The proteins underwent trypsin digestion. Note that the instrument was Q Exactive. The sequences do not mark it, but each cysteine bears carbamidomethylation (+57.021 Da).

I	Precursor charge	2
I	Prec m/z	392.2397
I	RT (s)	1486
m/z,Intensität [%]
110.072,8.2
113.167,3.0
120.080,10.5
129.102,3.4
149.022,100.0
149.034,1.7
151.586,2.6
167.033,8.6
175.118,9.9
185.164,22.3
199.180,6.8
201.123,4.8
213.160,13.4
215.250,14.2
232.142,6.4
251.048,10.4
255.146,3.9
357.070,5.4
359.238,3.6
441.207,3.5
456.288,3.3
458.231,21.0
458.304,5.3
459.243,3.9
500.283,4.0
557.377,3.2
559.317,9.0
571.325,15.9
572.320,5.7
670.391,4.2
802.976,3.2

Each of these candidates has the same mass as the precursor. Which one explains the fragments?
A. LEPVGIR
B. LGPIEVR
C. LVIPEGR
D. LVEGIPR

C fits best. Matching the b and y ions to the spectrum gives 2 for A, 2 for B, 6 for C and 4 for D.

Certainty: 98%
Fragment ions:
ion	m/z
y1+	175.118
a2+	185.164
b2+	213.160
y2+	232.142
y4-NH3+	441.207
y4+	458.231
y5+	571.325
y6+	670.391